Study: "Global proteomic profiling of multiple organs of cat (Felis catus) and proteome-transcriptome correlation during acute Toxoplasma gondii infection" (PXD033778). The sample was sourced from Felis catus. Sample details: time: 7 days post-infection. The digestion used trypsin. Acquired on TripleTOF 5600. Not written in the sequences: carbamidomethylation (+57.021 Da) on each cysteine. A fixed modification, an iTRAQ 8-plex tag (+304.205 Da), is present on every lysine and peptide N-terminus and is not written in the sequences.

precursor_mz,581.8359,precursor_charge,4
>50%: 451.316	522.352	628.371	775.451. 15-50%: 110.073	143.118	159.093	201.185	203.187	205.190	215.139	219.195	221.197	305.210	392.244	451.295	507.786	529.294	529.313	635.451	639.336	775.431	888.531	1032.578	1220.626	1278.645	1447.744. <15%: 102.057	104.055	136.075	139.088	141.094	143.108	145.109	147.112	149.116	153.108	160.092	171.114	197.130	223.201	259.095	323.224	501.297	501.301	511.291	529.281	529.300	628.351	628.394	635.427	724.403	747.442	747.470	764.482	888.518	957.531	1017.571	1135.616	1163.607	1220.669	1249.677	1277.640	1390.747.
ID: SHVFLSGMGGLGLEIAK
How sure: very strong
Molecular formula: C91[13C]14H174N26[15N]2O28S
Theoretical neutral mass: 2323.3183 Da
Error: -1.7 ppm
Backbone bonds with an ion: 15 of 16
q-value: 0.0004
Species: Felis catus
Stretches of unproven order: S6-G7
Explained peaks: 451.316 = y1 +K | 522.352 = y2 +A | 635.451 = y3 +I | 764.482 = y4 +E | 775.451 = y13++ | 392.244 = b1 +S | 529.300 = b2 +H | 628.371 = b3 +V | 775.431 = b4 +F | 888.518 = b5 +L | 1032.578 = b7 +SG | 1163.607 = b8 +M | 1220.626 = b9 +G | 1277.640 = b10 +G | 639.336 = b10++ | 1390.747 = b11 +L | 1447.744 = b12 +G | 747.442 = y4-NH3 | 511.291 = b2-H2O | 957.531 = b6-H2O | 507.786 = b7-H2O++ | 501.301 = a2 | 1135.616 = a8 | 143.118 = GL-CO internal | 171.114 = GL internal | 104.055 = imm. M | 110.073 = imm. H | 305.210 = whole tag